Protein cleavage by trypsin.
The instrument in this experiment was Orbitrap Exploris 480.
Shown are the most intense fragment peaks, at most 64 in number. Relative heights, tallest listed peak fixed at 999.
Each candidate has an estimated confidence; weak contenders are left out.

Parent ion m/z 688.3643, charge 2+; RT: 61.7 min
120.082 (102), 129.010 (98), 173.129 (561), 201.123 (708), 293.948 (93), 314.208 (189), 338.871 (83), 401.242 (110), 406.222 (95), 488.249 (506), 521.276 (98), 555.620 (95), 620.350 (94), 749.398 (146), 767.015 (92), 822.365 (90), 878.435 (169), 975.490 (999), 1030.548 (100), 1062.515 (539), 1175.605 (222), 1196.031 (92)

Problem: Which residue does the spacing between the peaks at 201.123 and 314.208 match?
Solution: Measured gap 113.085 versus residue mass 113.084: a match to leucine or isoleucine (L/I).

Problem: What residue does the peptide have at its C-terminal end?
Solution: R (arginine).

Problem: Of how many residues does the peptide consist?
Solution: 12 amino acid residues.

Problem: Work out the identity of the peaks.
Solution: 521.276 is y4; 620.350 is y5 +V; 749.398 is y6 +E; 878.435 is y7 +E; 975.490 is y8 +P; 488.249 is y8^2; 1062.515 is y9 +S; 1175.605 is y10 +L; 201.123 is b2 +SI; 314.208 is b3 +L; 401.242 is b4 +S; 173.129 is a2; 120.082 is immonium F

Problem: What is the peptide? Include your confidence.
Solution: {"SILSPEEVAQFR": "near certain, 99%"}

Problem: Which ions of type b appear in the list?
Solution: b2, b3 and b4.

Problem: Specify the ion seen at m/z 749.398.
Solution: Ion y6 is the peak at m/z 749.398: the last 6 residues (EVAQFR), charge 1+.

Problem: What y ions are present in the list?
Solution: y4, y5, y6, y7, y8, y9 and y10.

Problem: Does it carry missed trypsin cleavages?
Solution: No missed cleavages.